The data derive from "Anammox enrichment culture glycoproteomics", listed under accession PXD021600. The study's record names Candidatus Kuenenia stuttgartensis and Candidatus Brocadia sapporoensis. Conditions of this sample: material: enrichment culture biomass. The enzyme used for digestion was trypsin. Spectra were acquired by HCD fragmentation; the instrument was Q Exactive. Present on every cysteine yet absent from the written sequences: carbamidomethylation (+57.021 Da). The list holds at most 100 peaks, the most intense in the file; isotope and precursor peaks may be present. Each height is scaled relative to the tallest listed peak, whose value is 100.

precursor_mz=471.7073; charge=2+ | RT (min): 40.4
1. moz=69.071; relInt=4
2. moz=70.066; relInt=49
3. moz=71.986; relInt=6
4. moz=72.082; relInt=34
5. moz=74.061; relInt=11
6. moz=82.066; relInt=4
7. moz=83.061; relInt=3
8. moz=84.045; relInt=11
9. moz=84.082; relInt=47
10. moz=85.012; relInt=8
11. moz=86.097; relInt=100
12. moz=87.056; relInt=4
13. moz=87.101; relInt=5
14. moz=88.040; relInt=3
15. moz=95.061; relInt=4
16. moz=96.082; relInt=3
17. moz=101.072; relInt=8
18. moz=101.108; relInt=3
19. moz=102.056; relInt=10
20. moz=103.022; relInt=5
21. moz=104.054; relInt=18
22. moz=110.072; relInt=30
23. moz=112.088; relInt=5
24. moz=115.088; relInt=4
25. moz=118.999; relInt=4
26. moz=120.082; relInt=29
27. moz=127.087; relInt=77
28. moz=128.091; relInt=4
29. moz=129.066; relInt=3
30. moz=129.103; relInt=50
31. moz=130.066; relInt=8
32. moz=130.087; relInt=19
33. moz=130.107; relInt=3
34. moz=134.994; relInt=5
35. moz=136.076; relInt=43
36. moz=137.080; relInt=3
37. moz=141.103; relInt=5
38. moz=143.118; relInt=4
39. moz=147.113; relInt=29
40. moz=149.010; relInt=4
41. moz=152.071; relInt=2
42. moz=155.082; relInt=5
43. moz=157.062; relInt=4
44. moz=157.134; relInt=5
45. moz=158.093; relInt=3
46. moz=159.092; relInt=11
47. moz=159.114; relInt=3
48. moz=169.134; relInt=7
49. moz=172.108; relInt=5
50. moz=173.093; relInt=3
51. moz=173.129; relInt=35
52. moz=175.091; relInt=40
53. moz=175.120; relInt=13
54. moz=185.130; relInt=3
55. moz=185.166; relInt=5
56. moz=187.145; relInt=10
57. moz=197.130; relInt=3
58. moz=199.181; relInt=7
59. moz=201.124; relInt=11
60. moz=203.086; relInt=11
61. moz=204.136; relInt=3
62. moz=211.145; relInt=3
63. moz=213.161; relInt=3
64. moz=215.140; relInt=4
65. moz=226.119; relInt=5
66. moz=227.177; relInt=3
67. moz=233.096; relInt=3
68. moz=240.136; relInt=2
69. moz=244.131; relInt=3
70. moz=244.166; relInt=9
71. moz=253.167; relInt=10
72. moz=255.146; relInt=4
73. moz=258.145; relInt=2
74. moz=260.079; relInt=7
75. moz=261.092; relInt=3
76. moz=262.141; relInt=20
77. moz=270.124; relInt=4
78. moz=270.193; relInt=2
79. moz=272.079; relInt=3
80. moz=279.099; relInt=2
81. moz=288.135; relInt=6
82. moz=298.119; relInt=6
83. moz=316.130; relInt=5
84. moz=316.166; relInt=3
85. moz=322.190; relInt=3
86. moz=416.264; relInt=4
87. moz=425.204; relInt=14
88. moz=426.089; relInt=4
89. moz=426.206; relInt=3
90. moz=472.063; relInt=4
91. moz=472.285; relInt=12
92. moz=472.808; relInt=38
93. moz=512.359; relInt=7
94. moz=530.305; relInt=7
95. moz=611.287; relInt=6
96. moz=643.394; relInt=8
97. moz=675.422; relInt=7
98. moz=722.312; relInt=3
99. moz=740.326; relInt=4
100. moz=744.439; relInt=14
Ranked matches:
  AMEWYDK: 0.99
PTMs: none; Calculated mass: 941.3953 Da; Error: +5.0 ppm; Bonds covered: 5 of 6; Precursor neutral mass: 941.400 Da
Peaks accounted for:
* 84.045 = imm. E-H2O
* 84.082 = imm. K-NH3
* 88.040 = imm. D
* 101.108 = imm. K
* 102.056 = imm. E
* 104.054 = imm. M
* 129.103 = y1-H2O
* 130.087 = y1-NH3
* 130.107 = y1-H2O isotope
* 136.076 = imm. Y
* 137.080 = imm. Y isotope
* 147.113 = y1
* 159.092 = imm. W
* 175.091 = a2
* 203.086 = b2
* 244.131 = y2-H2O
* 262.141 = y2
* 425.204 = y3
* 426.206 = y3 isotope
* 611.287 = y4
* 722.312 = y5-H2O
* 740.326 = y5